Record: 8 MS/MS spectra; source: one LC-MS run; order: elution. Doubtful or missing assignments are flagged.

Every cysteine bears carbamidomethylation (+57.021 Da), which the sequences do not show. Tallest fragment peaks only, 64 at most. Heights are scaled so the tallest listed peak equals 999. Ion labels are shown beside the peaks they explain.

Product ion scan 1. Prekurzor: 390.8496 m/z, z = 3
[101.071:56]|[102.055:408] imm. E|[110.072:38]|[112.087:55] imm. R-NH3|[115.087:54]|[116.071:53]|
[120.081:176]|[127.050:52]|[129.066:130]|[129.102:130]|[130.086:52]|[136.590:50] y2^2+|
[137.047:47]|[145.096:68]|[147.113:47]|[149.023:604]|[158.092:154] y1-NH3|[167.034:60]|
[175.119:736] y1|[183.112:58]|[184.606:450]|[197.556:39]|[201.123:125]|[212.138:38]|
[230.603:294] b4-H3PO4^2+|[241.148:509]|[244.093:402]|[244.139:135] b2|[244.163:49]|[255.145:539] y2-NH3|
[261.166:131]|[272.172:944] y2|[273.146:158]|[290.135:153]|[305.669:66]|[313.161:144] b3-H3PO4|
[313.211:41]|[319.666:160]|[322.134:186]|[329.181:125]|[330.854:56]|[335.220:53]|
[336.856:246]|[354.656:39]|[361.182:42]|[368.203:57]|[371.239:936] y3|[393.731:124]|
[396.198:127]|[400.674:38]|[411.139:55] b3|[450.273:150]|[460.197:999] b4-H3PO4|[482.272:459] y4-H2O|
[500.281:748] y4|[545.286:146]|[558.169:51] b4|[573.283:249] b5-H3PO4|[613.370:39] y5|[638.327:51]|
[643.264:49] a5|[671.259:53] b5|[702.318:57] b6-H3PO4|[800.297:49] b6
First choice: SRS(ph)M(ox)LEVPR
Probability: 0.95
Could also be: S(ph)RSM(ox)LEVPR (0.05)
Error: +0.5 ppm
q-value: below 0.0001
Species: Homo sapiens
Order taken from the database: S1-R2

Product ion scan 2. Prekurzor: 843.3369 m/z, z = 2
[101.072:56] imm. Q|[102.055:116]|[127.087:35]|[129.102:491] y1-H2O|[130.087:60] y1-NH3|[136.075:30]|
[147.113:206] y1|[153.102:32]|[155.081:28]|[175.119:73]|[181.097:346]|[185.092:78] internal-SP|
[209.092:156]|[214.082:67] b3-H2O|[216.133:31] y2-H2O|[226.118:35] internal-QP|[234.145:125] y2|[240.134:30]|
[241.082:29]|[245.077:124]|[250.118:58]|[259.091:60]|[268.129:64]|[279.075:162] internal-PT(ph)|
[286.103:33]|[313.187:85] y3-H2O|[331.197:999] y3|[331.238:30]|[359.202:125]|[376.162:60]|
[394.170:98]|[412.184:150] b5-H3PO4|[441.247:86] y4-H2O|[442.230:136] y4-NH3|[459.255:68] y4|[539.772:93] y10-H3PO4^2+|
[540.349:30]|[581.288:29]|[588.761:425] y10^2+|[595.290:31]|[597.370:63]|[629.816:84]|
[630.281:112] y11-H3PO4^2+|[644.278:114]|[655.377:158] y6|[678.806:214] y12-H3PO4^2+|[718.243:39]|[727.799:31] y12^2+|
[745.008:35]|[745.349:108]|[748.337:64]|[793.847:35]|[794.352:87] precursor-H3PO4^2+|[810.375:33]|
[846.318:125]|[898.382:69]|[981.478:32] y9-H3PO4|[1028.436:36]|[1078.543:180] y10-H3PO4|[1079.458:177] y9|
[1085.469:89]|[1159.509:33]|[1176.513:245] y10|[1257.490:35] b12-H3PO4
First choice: GSSPT(ph)PPCS(ph)PVQPSK
Probability: 0.95
Could also be: none in contention
Error: +1.4 ppm
Species: Homo sapiens
Order taken from the database: G1-S3, P4-T5, P7-S9, P10-V11

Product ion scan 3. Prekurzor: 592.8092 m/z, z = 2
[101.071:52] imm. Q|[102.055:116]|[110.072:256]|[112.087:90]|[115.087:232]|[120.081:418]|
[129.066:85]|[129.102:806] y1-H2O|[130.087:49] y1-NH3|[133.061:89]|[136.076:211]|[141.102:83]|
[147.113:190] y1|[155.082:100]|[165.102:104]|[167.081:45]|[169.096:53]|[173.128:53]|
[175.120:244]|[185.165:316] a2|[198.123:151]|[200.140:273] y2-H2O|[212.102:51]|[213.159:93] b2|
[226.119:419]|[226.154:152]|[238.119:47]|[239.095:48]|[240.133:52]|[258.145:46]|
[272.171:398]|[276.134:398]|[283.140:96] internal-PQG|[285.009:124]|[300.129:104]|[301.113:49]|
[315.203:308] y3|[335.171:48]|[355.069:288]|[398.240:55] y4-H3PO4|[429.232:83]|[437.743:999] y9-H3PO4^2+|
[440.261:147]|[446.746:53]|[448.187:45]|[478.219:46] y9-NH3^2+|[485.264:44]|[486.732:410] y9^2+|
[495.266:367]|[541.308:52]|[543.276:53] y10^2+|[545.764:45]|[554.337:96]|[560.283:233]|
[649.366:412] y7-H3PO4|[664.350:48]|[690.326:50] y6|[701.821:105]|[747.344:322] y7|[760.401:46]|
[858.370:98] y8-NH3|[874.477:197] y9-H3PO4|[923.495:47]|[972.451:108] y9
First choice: VLPQGPPT(ph)PAK
Probability: 0.99
Could also be: none in contention
Error: +3.1 ppm
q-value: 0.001
Species: Homo sapiens
Order taken from the database: P3-Q4, P6-T8, P9-A10

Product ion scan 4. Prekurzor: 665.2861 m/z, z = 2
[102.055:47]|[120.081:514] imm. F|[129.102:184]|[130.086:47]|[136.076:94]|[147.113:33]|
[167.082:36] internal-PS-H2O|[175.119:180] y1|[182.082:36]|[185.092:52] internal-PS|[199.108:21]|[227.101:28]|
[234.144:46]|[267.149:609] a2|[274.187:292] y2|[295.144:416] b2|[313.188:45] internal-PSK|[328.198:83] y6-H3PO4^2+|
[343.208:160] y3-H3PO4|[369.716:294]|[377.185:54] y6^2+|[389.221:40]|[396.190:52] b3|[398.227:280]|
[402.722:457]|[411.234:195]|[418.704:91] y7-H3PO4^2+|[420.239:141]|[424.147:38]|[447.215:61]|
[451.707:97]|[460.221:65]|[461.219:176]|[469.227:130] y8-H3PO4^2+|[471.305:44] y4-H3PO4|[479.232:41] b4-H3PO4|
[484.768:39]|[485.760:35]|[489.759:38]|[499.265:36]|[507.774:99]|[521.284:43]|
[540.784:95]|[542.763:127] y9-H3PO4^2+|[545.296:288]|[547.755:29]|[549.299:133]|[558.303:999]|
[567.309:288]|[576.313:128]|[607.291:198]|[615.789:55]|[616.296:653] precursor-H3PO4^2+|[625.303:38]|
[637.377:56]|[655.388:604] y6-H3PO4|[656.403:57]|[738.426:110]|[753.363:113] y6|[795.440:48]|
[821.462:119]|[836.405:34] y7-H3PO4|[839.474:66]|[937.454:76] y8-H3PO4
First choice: FFTT(ph)PSKS(ph)VR
Probability: 0.98
Could also be: none in contention
Error: +0.7 ppm
Species: Homo sapiens
Order taken from the database: P5-S8

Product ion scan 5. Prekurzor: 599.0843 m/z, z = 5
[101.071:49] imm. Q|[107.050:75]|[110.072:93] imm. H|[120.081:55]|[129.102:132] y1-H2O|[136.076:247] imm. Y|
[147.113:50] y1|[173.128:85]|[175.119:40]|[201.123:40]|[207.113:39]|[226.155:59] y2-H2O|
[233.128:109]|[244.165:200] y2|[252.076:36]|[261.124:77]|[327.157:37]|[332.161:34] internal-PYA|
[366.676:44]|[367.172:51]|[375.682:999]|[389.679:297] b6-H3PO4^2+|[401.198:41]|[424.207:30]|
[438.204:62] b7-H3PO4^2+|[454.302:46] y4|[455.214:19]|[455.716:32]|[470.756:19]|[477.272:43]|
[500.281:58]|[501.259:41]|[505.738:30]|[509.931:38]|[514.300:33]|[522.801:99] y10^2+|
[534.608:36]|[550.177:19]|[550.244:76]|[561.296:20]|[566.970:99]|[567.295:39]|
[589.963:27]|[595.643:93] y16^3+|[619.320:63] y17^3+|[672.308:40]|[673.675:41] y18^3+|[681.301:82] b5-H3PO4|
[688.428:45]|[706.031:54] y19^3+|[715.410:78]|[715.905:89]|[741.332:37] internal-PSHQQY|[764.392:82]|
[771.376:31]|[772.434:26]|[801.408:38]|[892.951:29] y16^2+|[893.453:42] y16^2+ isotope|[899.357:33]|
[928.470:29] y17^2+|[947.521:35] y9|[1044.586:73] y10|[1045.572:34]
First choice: YREYS(ph)PPYAPSHQQYPPSHATPLPK
Probability: 0.90
Could also be: none in contention
Error: +3.3 ppm
Species: Homo sapiens
Order taken from the database: Y1-P6, P10-Y15, P17-T21, P22-L23

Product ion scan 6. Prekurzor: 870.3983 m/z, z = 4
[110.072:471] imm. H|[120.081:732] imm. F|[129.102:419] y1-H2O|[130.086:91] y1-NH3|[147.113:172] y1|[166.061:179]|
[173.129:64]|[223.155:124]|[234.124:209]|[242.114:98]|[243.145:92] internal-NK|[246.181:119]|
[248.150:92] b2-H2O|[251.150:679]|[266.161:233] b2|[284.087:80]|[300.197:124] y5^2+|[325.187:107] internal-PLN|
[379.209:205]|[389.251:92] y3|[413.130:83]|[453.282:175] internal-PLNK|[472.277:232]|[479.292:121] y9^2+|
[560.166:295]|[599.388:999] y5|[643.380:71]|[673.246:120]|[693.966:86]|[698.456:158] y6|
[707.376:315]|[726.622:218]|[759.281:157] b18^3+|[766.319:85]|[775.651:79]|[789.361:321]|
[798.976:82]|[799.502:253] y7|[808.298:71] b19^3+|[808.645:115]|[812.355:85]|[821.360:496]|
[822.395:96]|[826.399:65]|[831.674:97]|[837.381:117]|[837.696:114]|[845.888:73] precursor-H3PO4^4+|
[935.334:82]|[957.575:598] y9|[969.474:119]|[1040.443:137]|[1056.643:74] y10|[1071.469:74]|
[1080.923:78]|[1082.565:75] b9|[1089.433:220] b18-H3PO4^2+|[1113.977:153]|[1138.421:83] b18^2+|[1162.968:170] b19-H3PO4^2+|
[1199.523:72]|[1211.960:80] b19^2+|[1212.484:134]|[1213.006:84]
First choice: HKKPVNYSQFDHS(ph)DS(ph)DDDFVSATVPLNKK
Probability: 0.30
Could also be: HKKPVNYS(ph)QFDHS(ph)DSDDDFVSATVPLNKK (0.15); HKKPVNY(ph)S(ph)QFDHSDSDDDFVSATVPLNKK (0.15); HKKPVNYS(ph)QFDHSDS(ph)DDDFVSATVPLNKK (0.15)

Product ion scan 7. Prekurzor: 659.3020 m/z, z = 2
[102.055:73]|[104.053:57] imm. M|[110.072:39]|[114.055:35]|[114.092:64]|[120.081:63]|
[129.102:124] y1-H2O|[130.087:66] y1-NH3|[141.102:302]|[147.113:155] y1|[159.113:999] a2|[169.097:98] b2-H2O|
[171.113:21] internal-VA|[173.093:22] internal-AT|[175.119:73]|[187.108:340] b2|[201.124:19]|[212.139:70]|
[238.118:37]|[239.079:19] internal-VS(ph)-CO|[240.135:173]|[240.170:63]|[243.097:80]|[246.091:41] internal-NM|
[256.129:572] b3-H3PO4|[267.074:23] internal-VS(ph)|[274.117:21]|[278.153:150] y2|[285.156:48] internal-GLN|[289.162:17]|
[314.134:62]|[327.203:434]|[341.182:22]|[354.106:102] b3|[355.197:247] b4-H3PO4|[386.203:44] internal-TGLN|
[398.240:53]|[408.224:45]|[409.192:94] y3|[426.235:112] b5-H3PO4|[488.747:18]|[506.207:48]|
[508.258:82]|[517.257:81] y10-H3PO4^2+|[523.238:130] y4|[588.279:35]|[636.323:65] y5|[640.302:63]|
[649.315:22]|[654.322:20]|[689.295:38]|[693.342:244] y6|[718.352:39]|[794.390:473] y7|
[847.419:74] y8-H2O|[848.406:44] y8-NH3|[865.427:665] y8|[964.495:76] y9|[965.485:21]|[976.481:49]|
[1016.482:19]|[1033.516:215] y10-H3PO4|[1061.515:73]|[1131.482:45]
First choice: SVS(ph)VATGLNMMK
Probability: 0.99
Could also be: none in contention
Error: +1.9 ppm
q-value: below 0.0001
Species: Homo sapiens
Order taken from the database: S1-V2

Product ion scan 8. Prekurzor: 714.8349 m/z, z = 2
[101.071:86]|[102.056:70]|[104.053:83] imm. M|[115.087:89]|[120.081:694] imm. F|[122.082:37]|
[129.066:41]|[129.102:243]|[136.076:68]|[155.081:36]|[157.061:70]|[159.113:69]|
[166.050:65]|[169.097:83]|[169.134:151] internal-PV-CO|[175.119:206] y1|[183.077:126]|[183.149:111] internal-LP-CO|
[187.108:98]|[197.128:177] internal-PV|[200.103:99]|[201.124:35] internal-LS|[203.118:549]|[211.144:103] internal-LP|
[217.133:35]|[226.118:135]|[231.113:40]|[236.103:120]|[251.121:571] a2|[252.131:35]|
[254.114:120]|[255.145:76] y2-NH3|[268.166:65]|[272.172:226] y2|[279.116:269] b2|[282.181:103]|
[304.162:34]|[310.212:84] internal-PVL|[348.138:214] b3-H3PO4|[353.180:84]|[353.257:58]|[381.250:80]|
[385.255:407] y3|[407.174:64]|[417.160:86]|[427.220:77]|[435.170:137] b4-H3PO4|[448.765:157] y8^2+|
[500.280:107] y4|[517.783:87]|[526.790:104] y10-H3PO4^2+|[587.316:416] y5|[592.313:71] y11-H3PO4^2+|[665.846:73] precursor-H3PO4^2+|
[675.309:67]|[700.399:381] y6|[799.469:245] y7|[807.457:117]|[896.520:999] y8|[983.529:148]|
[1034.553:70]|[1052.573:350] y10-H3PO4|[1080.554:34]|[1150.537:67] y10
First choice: FMS(ph)SPVLSDLPR
Probability: 0.60
Could also be: FMSS(ph)PVLSDLPR (0.40)
Species: Homo sapiens

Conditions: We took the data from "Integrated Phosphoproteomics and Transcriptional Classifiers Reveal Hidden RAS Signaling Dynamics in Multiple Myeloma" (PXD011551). Sample organism: Homo sapiens. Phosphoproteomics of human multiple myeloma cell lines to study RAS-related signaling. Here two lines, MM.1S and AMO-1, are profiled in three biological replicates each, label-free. Recorded for this sample: health: multiple myeloma; strain: MM.1S; extract: phosphopeptide enrichment (Fe3+-IMAC). Proteolytic enzyme: trypsin. Note that the data were acquired on Q Exactive Plus with HCD fragmentation.